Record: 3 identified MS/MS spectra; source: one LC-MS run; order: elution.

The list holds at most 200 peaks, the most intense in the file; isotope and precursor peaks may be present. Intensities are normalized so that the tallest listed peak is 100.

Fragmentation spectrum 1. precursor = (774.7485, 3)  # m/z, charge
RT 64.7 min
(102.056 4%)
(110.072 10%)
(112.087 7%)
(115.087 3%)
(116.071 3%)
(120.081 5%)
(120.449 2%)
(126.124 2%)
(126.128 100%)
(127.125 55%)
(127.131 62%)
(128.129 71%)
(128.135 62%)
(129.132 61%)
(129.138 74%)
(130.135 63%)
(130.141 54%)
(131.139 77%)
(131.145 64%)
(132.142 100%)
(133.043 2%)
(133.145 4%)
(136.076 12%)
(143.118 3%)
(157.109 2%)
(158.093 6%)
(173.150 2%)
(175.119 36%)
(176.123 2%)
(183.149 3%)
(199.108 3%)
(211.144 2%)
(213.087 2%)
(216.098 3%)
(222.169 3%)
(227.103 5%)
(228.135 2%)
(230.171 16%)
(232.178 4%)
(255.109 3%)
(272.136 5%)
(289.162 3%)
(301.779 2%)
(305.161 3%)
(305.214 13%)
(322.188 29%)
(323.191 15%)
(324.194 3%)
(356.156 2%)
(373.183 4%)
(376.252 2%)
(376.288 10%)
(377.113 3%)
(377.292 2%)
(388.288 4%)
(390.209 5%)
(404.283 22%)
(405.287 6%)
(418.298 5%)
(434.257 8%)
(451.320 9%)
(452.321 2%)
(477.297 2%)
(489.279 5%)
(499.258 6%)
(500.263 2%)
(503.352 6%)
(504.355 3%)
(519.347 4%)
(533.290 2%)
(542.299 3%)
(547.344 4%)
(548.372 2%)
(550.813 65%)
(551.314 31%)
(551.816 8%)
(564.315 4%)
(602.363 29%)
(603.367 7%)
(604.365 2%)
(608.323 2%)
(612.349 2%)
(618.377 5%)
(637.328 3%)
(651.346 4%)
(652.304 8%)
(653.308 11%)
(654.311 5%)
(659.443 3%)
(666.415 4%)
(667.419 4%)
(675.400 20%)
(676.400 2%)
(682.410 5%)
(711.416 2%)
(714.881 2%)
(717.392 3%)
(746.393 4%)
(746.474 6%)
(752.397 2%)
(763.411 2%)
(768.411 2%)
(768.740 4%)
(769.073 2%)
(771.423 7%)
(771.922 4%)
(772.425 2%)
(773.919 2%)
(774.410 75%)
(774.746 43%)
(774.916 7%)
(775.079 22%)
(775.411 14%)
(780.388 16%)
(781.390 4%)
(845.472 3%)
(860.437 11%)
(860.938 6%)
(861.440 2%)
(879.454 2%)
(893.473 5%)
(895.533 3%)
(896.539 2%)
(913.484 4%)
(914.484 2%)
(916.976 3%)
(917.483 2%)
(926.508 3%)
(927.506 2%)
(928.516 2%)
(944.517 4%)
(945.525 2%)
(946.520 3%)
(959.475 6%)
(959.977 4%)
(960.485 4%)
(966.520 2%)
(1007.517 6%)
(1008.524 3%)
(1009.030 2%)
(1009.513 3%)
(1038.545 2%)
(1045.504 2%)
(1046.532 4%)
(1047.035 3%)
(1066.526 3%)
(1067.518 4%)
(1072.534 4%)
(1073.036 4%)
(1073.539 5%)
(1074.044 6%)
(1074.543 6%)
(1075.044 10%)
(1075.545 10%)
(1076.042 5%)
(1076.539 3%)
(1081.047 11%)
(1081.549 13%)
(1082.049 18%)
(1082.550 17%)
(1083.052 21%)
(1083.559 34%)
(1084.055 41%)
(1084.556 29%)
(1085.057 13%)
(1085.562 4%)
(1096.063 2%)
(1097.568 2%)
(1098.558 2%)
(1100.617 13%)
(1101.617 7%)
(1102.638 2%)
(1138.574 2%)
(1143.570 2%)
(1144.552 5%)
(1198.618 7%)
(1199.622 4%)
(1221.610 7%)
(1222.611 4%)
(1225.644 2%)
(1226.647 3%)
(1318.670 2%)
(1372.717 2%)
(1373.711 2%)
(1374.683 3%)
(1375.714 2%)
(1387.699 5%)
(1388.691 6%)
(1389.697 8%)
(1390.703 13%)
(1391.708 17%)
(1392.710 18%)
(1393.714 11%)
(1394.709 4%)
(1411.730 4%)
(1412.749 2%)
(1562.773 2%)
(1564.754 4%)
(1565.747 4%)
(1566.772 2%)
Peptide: [TMTpro]-VC[Carbamidomethyl]SELNVDGLRGDIVTNR selected as M+1
Confidence in the match: confident
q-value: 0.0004 | Measured neutral mass: 2321.224 Da (M+1 peak) | Stretches of unproven order: G9-L10, R11-G12
Marked peaks: 126.128 [reporter ion], 132.142 [reporter ion], 131.139 [reporter ion], 774.410 [precursor^3], 129.138 [reporter ion], 128.129 [reporter ion], 550.813 [y10^2], 131.145 [reporter ion], 130.135 [reporter ion], 128.135 [reporter ion], 127.131 [reporter ion], 129.132 [reporter ion], 127.125 [reporter ion], 130.141 [reporter ion], 774.746 [precursor^3+i], 175.119 [y1], 551.314 [y10^2+i], 602.363 [y5], 404.283 [b1], 775.079 [precursor^3+2i], 1392.710 [b10+i], 1391.708 [b10], 780.388 [b4], 775.411 [precursor^3+3i], 1100.617 [y10], 305.214 [tag ion], 860.437 [b13^2], 1393.714 [b10+2i], 376.288 [a1], 551.816 [y10^2+2i], 1221.610 [b8], 771.423 [y14^2], 112.087 [Imm-R-NH3], 1198.618 [y11-NH3], 603.367 [y5+i], 1101.617 [y10+i], 959.475 [y17^2], 158.093 [y1-NH3], 1007.517 [b6], 860.938 [b13^2+i], 405.287 [b1+i], 390.209 [y3], 893.473 [b5], 272.136 [y2-NH3], 489.279 [y4], 781.390 [b4+i], 373.183 [y3-NH3], 959.977 [y17^2+i], 913.484 [y8-NH3], 960.485 [y17^2+2i], 771.922 [y14^2+i], 768.740 [precursor-NH3^3], 102.056 [Imm-E], 1199.622 [y11-NH3+i], 1222.611 [b8+i], 564.315 [b2], 651.346 [b3], 133.145 [reporter ion], 1394.709 [b10+3i], 1411.730 [y13-NH3], 377.113 [C[Carbamidomethyl]SE internal], 542.299 [y10-NH3^2], 1008.524 [b6+i], 289.162 [y2], 1374.683 [b10-NH3], 916.976 [b14^2], 216.098 [TN internal], 717.392 [y6], 769.073 [precursor-NH3^3+i], 917.483 [b14^2+i], 604.365 [y5+2i], 914.484 [y8-NH3+i], 879.454 [y16^2], 377.292 [a1+i], 966.520 [b15^2], 714.881 [y13^2], 608.323 [y11^2], 861.440 [b13^2+2i], 176.123 [y1+i], 772.425 [y14^2+2i], 228.135 [LN internal], 752.397 [a4], 133.043 [Imm-C(cam)], 157.109 [y1-H2O], 126.124 [reporter ion], 768.411 [precursor-H2O^3]

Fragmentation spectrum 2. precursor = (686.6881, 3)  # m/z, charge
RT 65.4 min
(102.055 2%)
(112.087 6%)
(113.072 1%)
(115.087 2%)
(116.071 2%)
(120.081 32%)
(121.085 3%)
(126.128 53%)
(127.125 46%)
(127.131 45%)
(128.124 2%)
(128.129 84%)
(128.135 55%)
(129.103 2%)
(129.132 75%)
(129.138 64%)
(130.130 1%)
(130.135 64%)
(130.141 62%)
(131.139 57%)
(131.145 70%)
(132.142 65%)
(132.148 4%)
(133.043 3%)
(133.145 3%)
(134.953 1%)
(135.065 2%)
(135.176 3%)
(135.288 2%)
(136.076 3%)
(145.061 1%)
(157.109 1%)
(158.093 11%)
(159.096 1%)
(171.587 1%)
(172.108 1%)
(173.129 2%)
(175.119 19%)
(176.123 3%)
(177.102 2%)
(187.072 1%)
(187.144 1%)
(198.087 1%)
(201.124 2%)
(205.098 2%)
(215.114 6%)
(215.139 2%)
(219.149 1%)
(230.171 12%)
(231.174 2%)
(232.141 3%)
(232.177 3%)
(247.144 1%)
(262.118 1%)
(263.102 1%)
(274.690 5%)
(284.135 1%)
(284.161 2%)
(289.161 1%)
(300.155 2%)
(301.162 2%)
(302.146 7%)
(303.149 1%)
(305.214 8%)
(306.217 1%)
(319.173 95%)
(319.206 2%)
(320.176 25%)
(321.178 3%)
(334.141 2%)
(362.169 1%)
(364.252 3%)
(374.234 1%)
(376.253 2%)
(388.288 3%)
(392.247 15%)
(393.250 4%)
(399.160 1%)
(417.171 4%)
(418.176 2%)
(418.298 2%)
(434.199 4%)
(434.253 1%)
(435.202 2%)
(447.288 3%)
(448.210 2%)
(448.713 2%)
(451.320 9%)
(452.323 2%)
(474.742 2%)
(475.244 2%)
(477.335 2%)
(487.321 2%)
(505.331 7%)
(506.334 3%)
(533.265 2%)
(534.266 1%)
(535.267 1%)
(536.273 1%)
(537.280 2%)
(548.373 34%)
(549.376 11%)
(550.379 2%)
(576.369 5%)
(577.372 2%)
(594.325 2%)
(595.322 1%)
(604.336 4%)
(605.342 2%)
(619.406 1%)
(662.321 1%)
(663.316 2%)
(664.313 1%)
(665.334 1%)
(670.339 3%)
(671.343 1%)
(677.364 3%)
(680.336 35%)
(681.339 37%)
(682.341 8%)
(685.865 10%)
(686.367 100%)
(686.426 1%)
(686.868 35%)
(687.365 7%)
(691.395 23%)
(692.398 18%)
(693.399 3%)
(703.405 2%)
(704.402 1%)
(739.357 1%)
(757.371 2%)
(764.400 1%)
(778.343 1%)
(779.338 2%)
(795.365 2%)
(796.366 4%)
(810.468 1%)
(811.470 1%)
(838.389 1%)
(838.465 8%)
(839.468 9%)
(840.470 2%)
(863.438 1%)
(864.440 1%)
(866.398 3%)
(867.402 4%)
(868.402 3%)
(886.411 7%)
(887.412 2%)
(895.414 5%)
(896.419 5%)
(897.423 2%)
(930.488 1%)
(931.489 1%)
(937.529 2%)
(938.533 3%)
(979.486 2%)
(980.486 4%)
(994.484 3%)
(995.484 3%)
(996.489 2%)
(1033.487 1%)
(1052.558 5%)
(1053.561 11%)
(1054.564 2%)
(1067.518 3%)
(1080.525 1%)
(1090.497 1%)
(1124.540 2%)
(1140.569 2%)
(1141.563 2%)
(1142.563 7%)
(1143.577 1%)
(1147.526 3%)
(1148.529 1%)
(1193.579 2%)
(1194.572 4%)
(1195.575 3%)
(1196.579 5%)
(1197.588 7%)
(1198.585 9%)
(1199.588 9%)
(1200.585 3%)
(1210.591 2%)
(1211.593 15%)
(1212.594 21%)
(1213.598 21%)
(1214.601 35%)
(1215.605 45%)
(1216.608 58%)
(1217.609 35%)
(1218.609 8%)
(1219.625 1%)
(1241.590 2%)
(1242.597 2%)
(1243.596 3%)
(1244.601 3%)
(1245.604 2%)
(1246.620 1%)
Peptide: [TMTpro]-SYDSEFGGFGSAPK[TMTpro] selected as M+1
Confidence in the match: fairly confident
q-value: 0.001 | Measured neutral mass: 2057.042 Da (M+1 peak) | Stretches of unproven order: Y2-D3, F9-S11
Marked peaks: 128.129 [reporter ion], 129.132 [reporter ion], 131.145 [reporter ion], 132.142 [reporter ion], 129.138 [reporter ion], 130.135 [reporter ion], 130.141 [reporter ion], 131.139 [reporter ion], 128.135 [reporter ion], 126.128 [reporter ion], 127.125 [reporter ion], 127.131 [reporter ion], 548.373 [y2], 120.081 [Imm-F], 392.247 [b1], 549.376 [y2+i], 451.320 [y1], 305.214 [tag ion], 886.411 [b5], 274.690 [y2^2], 393.250 [b1+i], 132.148 [reporter ion], 133.145 [reporter ion], 670.339 [b3], 1147.526 [b8], 121.085 [Imm-F+i], 364.252 [a1], 136.076 [Imm-Y], 887.412 [b5+i], 102.055 [Imm-E], 550.379 [y2+2i], 452.323 [y1+i], 757.371 [b4], 128.124 [reporter ion], 1148.529 [b8+i], 1090.497 [b7], 619.406 [y3], 739.357 [b4-H2O], 130.130 [reporter ion], 671.343 [b3+i], 306.217 [tag ion+i], 1033.487 [b6]

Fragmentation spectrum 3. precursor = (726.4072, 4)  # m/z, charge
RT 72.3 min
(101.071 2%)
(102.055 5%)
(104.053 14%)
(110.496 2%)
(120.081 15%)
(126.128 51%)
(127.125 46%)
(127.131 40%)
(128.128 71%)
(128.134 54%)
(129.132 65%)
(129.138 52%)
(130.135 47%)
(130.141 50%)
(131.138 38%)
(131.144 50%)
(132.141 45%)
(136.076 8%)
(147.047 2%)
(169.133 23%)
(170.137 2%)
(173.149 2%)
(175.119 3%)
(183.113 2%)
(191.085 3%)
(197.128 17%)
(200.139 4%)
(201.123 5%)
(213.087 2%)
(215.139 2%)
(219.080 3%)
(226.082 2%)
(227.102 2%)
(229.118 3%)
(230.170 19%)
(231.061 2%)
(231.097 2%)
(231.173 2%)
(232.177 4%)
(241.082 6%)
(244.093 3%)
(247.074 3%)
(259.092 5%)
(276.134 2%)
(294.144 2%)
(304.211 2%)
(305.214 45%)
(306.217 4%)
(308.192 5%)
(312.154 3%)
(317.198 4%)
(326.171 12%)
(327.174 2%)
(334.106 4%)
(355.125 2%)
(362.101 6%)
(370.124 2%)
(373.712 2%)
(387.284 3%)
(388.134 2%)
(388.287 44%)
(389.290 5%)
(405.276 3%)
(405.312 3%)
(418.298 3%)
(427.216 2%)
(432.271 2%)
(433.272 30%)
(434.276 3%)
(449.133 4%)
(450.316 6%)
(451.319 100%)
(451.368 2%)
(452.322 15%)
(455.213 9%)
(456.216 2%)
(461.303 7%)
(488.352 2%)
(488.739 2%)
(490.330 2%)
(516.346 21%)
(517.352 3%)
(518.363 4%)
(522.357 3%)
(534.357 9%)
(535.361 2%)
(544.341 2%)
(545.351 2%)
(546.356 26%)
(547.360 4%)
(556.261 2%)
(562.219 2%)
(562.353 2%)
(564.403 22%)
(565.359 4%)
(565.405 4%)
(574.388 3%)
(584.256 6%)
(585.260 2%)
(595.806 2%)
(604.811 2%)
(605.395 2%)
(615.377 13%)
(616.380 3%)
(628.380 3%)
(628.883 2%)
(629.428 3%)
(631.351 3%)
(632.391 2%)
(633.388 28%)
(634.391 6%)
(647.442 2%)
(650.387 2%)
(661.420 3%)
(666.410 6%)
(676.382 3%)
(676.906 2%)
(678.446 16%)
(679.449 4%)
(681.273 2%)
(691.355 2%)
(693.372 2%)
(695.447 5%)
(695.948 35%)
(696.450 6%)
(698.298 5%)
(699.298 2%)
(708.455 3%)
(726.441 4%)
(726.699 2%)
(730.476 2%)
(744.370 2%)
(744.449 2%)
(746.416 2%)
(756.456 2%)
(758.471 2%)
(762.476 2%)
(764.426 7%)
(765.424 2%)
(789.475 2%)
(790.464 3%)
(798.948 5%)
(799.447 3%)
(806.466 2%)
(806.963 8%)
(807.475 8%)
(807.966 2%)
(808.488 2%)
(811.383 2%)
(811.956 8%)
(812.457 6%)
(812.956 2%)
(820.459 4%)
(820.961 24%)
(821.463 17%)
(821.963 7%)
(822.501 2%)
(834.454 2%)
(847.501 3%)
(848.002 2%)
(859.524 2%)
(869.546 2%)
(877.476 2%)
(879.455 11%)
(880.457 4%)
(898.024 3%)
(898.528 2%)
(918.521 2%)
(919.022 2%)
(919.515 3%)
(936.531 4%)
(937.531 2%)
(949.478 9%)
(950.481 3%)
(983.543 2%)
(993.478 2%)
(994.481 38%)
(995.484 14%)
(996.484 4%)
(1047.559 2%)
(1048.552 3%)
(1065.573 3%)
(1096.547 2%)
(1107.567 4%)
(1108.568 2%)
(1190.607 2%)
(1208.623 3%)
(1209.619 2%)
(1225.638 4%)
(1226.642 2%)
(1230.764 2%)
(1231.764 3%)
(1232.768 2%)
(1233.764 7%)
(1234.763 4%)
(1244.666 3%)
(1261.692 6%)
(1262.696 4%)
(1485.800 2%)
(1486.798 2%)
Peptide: [TMTpro]-QLSMDDLTK[TMTpro]PVEEENIK[TMTpro] selected as M+1
Confidence in the match: confident
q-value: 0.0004 | Measured neutral mass: 2901.600 Da (M+1 peak) | Stretches of unproven order: P10-V11
Marked peaks: 451.319 [y1], 128.128 [reporter ion], 129.132 [reporter ion], 128.134 [reporter ion], 129.138 [reporter ion], 126.128 [reporter ion], 131.144 [reporter ion], 130.141 [reporter ion], 130.135 [reporter ion], 127.125 [reporter ion], 132.141 [reporter ion], 305.214 [tag ion], 127.131 [reporter ion], 131.138 [reporter ion], 994.481 [b6], 433.272 [b1], 633.388 [b3], 546.356 [b2], 820.961 [b9^2], 169.133 [PV-CO internal], 564.403 [y2], 516.346 [TK[TMTpro]-H2O internal], 821.463 [b9^2+i], 197.128 [PV internal], 678.446 [y3], 452.322 [y1+i], 995.484 [b6+i], 104.053 [Imm-M], 615.377 [b3-H2O], 326.171 [PVE internal], 879.455 [b5], 534.357 [TK[TMTpro] internal], 455.213 [PVEE internal], 811.956 [b9-H2O^2], 821.963 [b9^2+2i], 764.426 [b4], 362.101 [MDD internal], 1261.692 [y8], 812.457 [b9-H2O^2+i], 634.391 [b3+i], 584.256 [PVEEE internal], 241.082 [EE-H2O internal], 698.298 [PVEEEN internal], 102.055 [Imm-E], 201.123 [LS internal], 259.092 [EE internal], 996.484 [b6+2i], 1107.567 [b7], 936.531 [y5], 679.449 [y3+i], 449.133 [SMDD internal], 547.360 [b2+i], 1262.696 [y8+i], 565.405 [y2+i], 306.217 [tag ion+i], 334.106 [SMD internal], 518.363 [a2], 880.457 [b5+i], 219.080 [SM internal], 405.276 [a1], 1208.623 [b8], 1244.666 [y8-NH3], 247.074 [MD internal], 244.093 [EN internal], 1065.573 [y6], 191.085 [SM-CO internal], 1048.552 [y6-NH3], 517.352 [TK[TMTpro]-H2O internal+i], 631.351 [y8^2], 616.380 [b3-H2O+i], 790.464 [y4-NH3], 629.428 [K[TMTpro]PV internal], 661.420 [y3-NH3], 847.501 [y9^2], 229.118 [DL internal], 434.276 [b1+i], 898.024 [y10^2], 746.416 [b4-H2O], 388.134 [EEE internal], 1108.568 [b7+i], 848.002 [y9^2+i], 101.071 [Imm-Q], 183.113 [LS-H2O internal], 231.097 [EE-CO internal], 812.956 [b9-H2O^2+2i], 226.082 [EN-H2O internal], 1209.619 [b8+i], 1190.607 [b8-H2O], 231.061 [DD internal], 605.395 [a3], 758.471 [K[TMTpro]PVE internal], 647.442 [LTK[TMTpro] internal], 898.528 [y10^2+i], 370.124 [EEE-H2O internal], 327.174 [PVE internal+i], 456.216 [PVEE internal+i], 765.424 [b4+i], 585.260 [PVEEE internal+i], 983.543 [b12^2], 170.137 [PV-CO internal+i], 1047.559 [y6-H2O], 789.475 [y4-H2O], 730.476 [TK[TMTpro]PV internal], 699.298 [PVEEEN internal+i], 215.139 [LT internal], 937.531 [y5+i], 918.521 [y5-H2O], 535.361 [TK[TMTpro] internal+i]

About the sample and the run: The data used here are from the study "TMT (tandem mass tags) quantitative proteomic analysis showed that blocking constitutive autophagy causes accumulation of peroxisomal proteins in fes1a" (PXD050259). Derived from Arabidopsis thaliana. Recorded for this sample: material: seedlings; medium: MS solid medium. Enzymatic digestion was performed using trypsin. Fragment spectra were generated by HCD and measured on Q Exactive HF.